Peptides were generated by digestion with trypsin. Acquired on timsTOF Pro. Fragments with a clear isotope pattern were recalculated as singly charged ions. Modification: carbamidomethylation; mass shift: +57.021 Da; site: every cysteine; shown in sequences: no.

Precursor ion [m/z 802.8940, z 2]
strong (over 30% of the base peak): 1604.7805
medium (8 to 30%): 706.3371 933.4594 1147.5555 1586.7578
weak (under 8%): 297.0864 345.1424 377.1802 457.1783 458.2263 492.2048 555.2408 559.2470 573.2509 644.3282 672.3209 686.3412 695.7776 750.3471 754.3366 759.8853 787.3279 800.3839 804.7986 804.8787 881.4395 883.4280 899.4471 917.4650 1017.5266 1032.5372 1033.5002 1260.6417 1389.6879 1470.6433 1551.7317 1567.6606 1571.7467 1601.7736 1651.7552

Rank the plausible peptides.
SQELDVQVK[hydroxyisobutyryl]DDSR, probability 0.90

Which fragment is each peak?
377.18 = y3, 492.20 = y4, 706.34 = y5, 933.46 = y7, 1032.54 = y8, 1147.56 = y9, 1260.64 = y10, 1389.69 = y11, 345.14 = b3, 458.23 = b4, 573.25 = b5, 672.32 = b6, 800.38 = b7, 899.45 = b8, 686.34 = y11-H2O++, 555.24 = b5-H2O, 881.44 = b8-H2O, 644.33 = a6, 1604.78 = p

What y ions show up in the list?
y3, y4, y5, y7, y8, y9, y10 and y11.

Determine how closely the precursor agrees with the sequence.
A theoretical m/z of 802.8917 puts the error at +2.8 ppm.

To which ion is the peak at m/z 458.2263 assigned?
m/z 458.2263 is identified as b4, representing the first 4 residues (SQEL), charge 1+.

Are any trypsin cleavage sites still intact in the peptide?
Missed sites: 0.